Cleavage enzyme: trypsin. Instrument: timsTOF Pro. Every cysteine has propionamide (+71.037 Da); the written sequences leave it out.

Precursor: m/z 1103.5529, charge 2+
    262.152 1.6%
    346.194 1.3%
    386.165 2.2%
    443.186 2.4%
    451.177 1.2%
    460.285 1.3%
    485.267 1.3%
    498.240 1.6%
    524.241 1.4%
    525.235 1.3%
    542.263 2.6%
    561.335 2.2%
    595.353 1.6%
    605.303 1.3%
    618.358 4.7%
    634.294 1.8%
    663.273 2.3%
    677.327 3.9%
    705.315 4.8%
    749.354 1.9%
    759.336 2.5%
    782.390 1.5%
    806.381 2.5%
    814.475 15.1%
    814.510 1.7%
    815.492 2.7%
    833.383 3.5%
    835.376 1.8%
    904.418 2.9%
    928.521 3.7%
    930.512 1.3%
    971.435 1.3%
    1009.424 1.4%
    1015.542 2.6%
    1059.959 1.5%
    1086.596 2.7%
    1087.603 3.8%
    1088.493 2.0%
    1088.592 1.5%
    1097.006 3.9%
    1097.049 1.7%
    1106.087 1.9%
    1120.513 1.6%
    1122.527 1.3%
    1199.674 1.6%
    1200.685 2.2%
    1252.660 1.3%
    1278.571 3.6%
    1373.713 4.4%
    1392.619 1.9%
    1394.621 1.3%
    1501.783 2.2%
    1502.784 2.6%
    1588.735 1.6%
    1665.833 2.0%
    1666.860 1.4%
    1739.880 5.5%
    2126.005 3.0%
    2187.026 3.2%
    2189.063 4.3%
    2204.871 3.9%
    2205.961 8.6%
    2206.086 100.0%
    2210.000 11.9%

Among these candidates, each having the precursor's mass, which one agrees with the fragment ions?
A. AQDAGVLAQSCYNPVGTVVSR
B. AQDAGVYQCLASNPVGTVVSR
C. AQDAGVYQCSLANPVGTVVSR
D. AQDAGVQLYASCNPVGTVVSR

B fits best. Series b and y, matched ions: 12 for A, 20 for B, 17 for C and 12 for D.

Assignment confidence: near certain
Assigned peaks: 262.15 is y2 | 386.17 is b4 | 443.19 is b5 | 460.29 is y4 | 524.24 is b6-H2O | 525.24 is b6-NH3 | 542.26 is b6 | 561.34 is y5 | 618.36 is y6 | 677.33 is a7 | 705.32 is b7 | 814.48 is y8 | 833.38 is b8 | 928.52 is y9 | 1015.54 is y10 | 1086.60 is y11 | 1120.51 is b10 | 1199.67 is y12 | 1200.69 is y12 isotope | 1278.57 is b12 | 1373.71 is y13 | 1392.62 is b13 | 1501.78 is y14 | 1502.78 is y14 isotope | 1588.74 is b15 | 2206.09 is p